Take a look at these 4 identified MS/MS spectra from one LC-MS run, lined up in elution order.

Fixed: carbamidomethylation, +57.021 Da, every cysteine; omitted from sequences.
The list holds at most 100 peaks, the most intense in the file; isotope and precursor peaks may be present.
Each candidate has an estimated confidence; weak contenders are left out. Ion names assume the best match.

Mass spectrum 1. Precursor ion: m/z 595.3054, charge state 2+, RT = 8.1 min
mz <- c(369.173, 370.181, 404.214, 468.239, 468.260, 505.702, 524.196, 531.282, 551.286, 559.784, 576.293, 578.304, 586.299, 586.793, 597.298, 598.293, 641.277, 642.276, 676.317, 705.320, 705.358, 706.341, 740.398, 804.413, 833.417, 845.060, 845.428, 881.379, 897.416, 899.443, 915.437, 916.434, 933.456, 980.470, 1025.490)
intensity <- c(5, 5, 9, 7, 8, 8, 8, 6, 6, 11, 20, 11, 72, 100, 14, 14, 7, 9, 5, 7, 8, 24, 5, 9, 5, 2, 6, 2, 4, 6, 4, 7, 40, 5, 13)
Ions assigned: 404.214 y(3), 576.293 y(5), 804.413 y(7), 933.456 y(8), 531.282 y(9)²⁺, 915.437 b(8), 916.434 y(8)-NH3, 369.173 b(3)-NH3, 468.239 b(4)-NH3, 597.298 b(5)-NH3, 897.416 b(8)-H2O, 1025.490 b(9)-H2O, 586.299 parent-H2O²⁺, 586.793 parent-NH3²⁺
Rank 1: QKEVEATEQK (confidence 99%)
Bond coverage: 6 of 9
Protein: OmpH-like outer membrane protein (CCNA_01991, A0A0H3C992)
Protein's organism: Caulobacter vibrioides
Stretches of unproven order: V4-E5, A6-T7, Q9-K10

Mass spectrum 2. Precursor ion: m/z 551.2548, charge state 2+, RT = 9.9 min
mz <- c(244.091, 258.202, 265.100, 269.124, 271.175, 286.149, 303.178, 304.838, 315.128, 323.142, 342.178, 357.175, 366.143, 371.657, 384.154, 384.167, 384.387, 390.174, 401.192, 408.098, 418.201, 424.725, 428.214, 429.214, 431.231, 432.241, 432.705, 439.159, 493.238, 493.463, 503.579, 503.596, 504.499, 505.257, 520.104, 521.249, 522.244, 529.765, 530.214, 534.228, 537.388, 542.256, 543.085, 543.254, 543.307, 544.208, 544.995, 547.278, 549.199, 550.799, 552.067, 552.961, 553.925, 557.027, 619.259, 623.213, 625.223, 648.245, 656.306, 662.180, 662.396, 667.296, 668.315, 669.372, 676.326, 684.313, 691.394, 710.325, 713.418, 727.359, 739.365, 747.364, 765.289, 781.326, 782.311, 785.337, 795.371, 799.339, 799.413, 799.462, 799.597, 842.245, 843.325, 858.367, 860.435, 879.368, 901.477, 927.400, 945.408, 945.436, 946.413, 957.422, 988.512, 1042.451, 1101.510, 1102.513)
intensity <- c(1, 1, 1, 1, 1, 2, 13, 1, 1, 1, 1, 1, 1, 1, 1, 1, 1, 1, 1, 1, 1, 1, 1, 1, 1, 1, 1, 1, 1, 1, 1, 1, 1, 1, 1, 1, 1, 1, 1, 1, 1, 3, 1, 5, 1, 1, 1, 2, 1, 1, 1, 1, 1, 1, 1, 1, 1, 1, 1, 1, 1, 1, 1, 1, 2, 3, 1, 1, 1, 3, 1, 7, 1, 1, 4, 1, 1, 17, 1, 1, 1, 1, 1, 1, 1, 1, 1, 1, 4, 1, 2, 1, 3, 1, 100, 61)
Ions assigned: 303.178 y(2), 418.201 y(3), 858.367 y(7), 945.408 y(8), 521.249 b(5), 684.313 b(6), 799.339 b(7), 927.400 b(8), 286.149 y(2)-NH3, 781.326 b(7)-H2O, 782.311 b(7)-NH3, 542.256 parent-H2O²⁺, 1101.510 parent, 384.154 int. YGY, 946.413 y(8) iso1, 1102.513 parent iso1
Rank 1: RSGYGYDQR (confidence 99%)
Bond coverage: 6 of 8
Protein: Myo-inositol 2-dehydrogenase IdhA (idhA, A0A0H3C7V9)
Protein's organism: Caulobacter vibrioides
Stretches of unproven order: G3-G5

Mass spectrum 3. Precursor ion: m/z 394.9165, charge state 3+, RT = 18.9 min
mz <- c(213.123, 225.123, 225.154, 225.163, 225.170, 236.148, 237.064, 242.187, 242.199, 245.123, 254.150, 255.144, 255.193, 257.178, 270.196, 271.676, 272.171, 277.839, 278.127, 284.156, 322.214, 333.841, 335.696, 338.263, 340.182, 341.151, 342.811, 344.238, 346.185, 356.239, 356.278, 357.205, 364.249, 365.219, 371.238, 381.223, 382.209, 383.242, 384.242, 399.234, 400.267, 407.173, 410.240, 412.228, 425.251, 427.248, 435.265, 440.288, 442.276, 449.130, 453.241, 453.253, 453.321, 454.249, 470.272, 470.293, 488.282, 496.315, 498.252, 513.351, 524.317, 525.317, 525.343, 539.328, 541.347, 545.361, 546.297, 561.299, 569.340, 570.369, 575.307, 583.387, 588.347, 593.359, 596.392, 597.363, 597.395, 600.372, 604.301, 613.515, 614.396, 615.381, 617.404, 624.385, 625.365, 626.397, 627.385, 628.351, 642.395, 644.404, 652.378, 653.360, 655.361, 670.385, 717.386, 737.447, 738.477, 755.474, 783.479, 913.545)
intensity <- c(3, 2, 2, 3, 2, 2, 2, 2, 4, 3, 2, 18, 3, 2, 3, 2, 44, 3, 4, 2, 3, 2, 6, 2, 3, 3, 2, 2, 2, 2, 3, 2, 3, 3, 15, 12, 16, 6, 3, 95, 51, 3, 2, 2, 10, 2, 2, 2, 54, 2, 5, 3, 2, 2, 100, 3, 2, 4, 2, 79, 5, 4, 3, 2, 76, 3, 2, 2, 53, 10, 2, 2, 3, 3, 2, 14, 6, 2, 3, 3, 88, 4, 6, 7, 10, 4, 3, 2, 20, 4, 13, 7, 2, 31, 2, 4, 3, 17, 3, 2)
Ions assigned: 272.171 y(2), 400.267 y(3), 513.351 y(4), 257.178 y(4)²⁺, 614.396 y(5), 913.545 y(8), 270.196 b(2), 399.234 b(3), 470.272 b(4), 569.340 b(5), 670.385 b(6), 335.696 b(6)²⁺, 783.479 b(7), 255.144 y(2)-NH3, 383.242 y(3)-NH3, 596.392 y(5)-H2O, 597.363 y(5)-NH3, 381.223 b(3)-H2O, 382.209 b(3)-NH3, 453.241 b(4)-NH3, 652.378 b(6)-H2O, 653.360 b(6)-NH3, 242.199 a(2), 371.238 a(3), 442.276 a(4), 541.347 a(5), 642.395 a(6), 755.474 a(7), 242.187 int. LK, 440.288 int. TLKP
Rank 1: RLEAVTLKPR (confidence 99%)
Bond coverage: 7 of 9
Protein: Two-component receiver protein CleD (cleD, A0A0H3CCM2)
Protein's organism: Caulobacter vibrioides
Stretches of unproven order: R1-L2, P9-R10

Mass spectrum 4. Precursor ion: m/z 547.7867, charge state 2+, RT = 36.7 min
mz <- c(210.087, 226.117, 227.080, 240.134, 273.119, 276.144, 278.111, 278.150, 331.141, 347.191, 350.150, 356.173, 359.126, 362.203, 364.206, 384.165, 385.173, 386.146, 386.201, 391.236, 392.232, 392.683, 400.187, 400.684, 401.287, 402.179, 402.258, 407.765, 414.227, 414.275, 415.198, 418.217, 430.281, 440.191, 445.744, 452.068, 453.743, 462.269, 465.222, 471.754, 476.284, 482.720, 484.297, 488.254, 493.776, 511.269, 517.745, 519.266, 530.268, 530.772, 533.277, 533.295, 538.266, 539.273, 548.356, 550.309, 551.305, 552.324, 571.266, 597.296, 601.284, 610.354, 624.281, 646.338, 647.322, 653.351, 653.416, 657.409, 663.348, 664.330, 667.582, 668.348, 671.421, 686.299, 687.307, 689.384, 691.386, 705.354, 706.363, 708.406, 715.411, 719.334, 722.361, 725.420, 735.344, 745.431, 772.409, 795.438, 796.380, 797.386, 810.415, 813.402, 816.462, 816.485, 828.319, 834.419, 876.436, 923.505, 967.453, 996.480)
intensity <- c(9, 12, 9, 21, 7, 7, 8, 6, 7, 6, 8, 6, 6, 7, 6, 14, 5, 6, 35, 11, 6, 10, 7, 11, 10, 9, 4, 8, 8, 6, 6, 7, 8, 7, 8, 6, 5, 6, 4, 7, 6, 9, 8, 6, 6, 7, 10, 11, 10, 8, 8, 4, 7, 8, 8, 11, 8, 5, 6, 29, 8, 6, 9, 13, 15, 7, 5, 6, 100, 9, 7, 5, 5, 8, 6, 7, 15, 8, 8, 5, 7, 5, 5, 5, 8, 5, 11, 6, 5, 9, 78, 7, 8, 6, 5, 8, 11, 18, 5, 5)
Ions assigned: 278.150 y(2), 391.236 y(3), 462.269 y(4), 663.348 y(6), 810.415 y(7), 923.505 y(8), 519.266 y(9)²⁺, 453.743 y(8)-NH3²⁺, 415.198 b(4)-NH3, 539.273 parent-NH3²⁺, 273.119 int. NSA, 386.201 int. NSAI
Rank 1: GNLFNSAIMK (confidence 99%)
Bond coverage: 7 of 9
Protein: Dihydroxy-acid dehydratase (CA606_06105, A0A290MWG7)
Protein's organism: Caulobacter vibrioides
Stretches of unproven order: N5-S6, M9-K10

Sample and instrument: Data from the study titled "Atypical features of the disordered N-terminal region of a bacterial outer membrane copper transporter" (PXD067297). Species sampled: Caulobacter vibrioides NA1000. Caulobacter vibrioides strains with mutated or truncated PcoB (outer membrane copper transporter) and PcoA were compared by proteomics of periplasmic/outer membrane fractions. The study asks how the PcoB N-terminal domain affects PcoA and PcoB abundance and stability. The peptides come from proteins digested with trypsin. These spectra were measured on timsTOF Pro.